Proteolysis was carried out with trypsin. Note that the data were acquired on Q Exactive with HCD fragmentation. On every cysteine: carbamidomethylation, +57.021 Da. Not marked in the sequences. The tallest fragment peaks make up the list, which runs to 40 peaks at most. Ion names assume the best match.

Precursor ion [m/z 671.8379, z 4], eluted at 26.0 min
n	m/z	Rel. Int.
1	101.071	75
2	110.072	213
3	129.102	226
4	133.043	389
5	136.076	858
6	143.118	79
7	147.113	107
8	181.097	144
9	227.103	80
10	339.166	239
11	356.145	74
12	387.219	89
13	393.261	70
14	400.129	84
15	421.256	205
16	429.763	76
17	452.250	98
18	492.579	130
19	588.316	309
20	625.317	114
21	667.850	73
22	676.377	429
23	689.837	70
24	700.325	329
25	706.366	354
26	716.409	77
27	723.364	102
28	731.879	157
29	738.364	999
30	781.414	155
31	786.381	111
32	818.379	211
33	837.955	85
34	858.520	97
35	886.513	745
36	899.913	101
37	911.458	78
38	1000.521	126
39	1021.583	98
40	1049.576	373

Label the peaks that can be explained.
147.11 y_1+; 588.32 y_5+; 716.41 y_6+; 625.32 y_10++; 689.84 y_11++; 738.36 y_12++; 492.58 y_12+++; 818.38 y_13++; 899.91 y_14++; 421.26 b_4+; 676.38 b_7+; 387.22 b_8++; 886.51 b_9+; 1049.58 b_10+; 129.10 y_1-H2O+; 706.37 y_12-CH4SO++; 786.38 y_13-CH4SO++; 143.12 a_2+; 393.26 a_4+; 858.52 a_9+; 1021.58 a_10+; 227.10 internal PE; 356.15 internal PEE; 110.07 imm. H; 133.04 imm. C(cam); 136.08 imm. Y

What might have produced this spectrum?
AVLHPTGPLYCPEEKEM[Oxidation]KPACIK
Confidence: firm

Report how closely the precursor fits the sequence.
Calc. m/z 671.8366, error +2.0 ppm.

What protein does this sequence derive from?
Mitochondrial Rho GTPase 1 (RHOT1, Q8IXI2), residues 165 to 187.